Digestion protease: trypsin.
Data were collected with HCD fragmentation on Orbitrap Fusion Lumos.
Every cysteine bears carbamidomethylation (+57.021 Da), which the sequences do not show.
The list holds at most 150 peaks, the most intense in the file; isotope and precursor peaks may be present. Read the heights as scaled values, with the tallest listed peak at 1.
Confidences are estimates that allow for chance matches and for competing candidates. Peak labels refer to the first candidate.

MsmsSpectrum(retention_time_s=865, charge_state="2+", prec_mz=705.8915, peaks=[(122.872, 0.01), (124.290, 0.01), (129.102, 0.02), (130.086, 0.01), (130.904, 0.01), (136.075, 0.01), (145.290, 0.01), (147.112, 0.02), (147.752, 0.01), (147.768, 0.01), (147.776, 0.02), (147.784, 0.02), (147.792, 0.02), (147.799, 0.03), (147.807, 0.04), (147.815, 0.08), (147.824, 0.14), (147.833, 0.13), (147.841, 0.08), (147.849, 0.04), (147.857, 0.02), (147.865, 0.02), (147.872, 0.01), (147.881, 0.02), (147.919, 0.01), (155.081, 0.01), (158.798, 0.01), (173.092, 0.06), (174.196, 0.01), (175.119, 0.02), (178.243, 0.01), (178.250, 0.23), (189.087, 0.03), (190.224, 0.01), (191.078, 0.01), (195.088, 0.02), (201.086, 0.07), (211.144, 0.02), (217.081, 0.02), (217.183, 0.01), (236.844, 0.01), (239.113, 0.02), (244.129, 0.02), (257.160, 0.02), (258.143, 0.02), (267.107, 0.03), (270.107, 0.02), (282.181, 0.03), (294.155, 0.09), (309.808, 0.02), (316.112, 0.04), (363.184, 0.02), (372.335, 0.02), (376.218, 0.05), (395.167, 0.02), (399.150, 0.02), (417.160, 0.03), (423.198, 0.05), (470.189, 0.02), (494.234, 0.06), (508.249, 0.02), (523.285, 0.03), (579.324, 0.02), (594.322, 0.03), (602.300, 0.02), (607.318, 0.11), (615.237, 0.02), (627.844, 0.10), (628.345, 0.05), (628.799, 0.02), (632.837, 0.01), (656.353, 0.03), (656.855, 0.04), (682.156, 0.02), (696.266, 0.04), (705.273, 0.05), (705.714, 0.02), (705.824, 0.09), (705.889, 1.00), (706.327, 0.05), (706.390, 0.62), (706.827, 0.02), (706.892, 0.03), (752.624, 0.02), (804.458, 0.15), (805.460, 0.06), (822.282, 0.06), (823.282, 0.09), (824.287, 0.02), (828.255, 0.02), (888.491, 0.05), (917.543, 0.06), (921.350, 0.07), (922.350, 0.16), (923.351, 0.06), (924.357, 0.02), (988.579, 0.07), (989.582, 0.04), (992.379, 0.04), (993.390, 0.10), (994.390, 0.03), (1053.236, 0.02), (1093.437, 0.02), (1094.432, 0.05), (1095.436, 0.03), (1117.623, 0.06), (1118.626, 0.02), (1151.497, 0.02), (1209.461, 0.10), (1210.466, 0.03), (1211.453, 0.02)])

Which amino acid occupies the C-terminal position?
Residue: lysine (K).

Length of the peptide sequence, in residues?
13 residues long.

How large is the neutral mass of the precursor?
The calculation (m/z − 1.00728) × 2 returns 1409.768 Da.

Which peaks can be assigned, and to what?
147.112 -> y1 +K, 376.218 -> y3 +TQ, 523.285 -> y4 +F, 594.322 -> y5 +A, 804.458 -> y7 +PL, 917.543 -> y8 +L, 988.579 -> y9 +A, 1117.623 -> y10 +E, 627.844 -> y11++ +H, 656.353 -> y12++ +G, 294.155 -> b3 +VGH, 423.198 -> b4 +E, 494.234 -> b5 +A, 607.318 -> b6 +L, 888.491 -> b9 +PLA, 632.837 -> b12++ +FTQ, 130.086 -> y1-NH3, 257.160 -> y2-H2O, 258.143 -> y2-NH3, 129.102 -> a2, 579.324 -> a6, 705.889 -> precursor++, 282.181 -> internal ALP, 395.167 -> internal GHEA, 628.345 -> y11++ isotope, 656.855 -> y12++ isotope, 706.390 -> precursor++ isotope, 706.892 -> precursor++ 2nd isotope, 805.460 -> y7 isotope, 989.582 -> y9 isotope, 1118.626 -> y10 isotope

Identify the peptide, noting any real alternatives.
VGHEALPLAFTQK (99%)

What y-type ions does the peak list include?
y1, y3, y4, y5, y7, y8, y9, y10, y11 and y12.

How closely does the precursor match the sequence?
Using the theoretical m/z of 705.8906, one obtains an error of +1.2 ppm.

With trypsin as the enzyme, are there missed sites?
None.

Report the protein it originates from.
Immunoglobulin alpha-2 heavy chain (P0DOX2), residues 417 to 429 (other genes whose proteins hold it: 2).